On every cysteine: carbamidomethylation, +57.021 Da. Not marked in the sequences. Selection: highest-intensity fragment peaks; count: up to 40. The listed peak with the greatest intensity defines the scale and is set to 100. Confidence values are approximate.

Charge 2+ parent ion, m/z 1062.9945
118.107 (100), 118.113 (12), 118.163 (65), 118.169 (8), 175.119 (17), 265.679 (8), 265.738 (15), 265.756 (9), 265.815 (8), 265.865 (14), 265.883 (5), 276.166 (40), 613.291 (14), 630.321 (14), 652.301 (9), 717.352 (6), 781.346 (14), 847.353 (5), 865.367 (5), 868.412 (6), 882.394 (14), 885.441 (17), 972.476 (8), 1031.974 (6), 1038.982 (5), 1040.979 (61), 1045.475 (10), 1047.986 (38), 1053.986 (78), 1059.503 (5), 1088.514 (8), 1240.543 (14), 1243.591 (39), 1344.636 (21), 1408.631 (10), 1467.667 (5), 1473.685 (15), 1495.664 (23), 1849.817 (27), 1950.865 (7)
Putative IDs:
- ASSSYRETPSSSPASPQETR, probability 99%
Formula: C86H137N27O36
Calculated mass: 2123.9720 Da
Error: +1.2 ppm
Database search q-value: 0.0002
Order taken from the database: A1-R6, P9-S10, P13-A14, P16-E18
Peak assignments:
118.107 100 ?
118.113 12 ?
118.163 65 ?
118.169 8 ?
175.119 17 y1
265.679 8 ?
265.738 15 ?
265.756 9 ?
265.815 8 ?
265.865 14 ?
265.883 5 ?
276.166 40 y2
613.291 14 y5-NH3
630.321 14 y5
652.301 9 b6
717.352 6 y6
781.346 14 b7
847.353 5 ?
865.367 5 b8-NH3
868.412 6 y8-NH3
882.394 14 b8
885.441 17 y8
972.476 8 y9
1031.974 6 ?
1038.982 5 ?
1040.979 61 ?
1045.475 10 ?
1047.986 38 ?
1053.986 78 p-H2O^2
1059.503 5 y10
1088.514 8 ?
1240.543 14 b12
1243.591 39 y12
1344.636 21 y13
1408.631 10 b14
1467.667 5 a15
1473.685 15 y14
1495.664 23 b15
1849.817 27 b18
1950.865 7 b19

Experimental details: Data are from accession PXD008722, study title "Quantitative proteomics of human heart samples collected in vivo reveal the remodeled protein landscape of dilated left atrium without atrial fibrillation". Material from Homo sapiens was analysed. Tissue homogenized, TCA precipitated, reduced/alkylated, Lys-C/trypsin in-solution digest, C18 SepPak desalting, high-pH reversed-phase prefractionation into 12 fractions; nano-LC C18 1 h gradient, Q Exactive HF, positive ESI, data-dependent Top12 HCD. Recorded for this sample: material: right atrium biopsy; clinical group: mitral valve regurgitation; fraction: 1. Digested with trypsin. The fragmentation method was HCD.